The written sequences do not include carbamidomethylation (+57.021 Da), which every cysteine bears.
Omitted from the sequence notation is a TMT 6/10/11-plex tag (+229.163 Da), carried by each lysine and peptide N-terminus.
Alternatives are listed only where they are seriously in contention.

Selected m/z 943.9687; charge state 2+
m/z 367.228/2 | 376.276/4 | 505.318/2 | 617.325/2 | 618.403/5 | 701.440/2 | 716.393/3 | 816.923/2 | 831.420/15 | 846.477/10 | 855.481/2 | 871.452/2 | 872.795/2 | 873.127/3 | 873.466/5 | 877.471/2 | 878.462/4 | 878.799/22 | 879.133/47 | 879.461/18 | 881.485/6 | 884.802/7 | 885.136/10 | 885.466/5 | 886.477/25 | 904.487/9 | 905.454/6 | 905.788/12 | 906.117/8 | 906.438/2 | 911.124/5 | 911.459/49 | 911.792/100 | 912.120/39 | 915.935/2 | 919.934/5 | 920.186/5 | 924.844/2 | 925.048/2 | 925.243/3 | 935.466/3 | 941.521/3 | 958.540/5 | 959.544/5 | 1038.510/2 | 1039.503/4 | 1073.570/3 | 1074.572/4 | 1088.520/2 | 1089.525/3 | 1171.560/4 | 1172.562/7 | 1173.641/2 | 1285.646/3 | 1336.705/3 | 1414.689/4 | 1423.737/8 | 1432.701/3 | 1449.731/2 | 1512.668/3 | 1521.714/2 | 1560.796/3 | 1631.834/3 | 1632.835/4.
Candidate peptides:
1) HSYVDQET(+79.97)LEK, probability 90%
Modified residues: phosphorylation on T8
Calculated monoisotopic mass: 1885.9229 Da
Precursor error: -0.0 ppm
Matched intensity: 10%
Cleavages seen: 8 of 10
Protein: HECT-type E3 ubiquitin transferase (PF3D7_0704600, C0H4K6)
Organism: Plasmodium falciparum
Stretches of unproven order: S2-Y3, Q6-E7
Ion assignments: 376.28 (y1 +K), 505.32 (y2 +E), 618.40 (y3 +L), 367.23 (b1 +H), 617.33 (b3 +SY), 716.39 (b4 +V), 831.42 (b5 +D), 1088.52 (b7 +QE), 701.44 (y4-H3PO4), 958.54 (y6-H3PO4), 1038.51 (y6-H2O), 1073.57 (y7-H3PO4), 959.54 (y6-H3PO4 isotope), 1089.53 (b7 isotope)

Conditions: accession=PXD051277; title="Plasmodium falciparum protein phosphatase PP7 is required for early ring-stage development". The analysed material came from Plasmodium falciparum 3D7. Experimental condition: strain: 3D7 DiCre PP7-HA:loxP; material: schizonts (saponin-lysed parasite pellet); medium: RPMI 1640 with Albumax II in human erythrocytes; extract: SMOAC phosphopeptide enrichment, basic reversed-phase fractionation; tmt channels: vehicle (DMSO) vs rapamycin-induced PP7 disruption, 5 each; fraction: fraction 4. Digested with trypsin. Fragmentation: CID; instrument: Orbitrap Eclipse.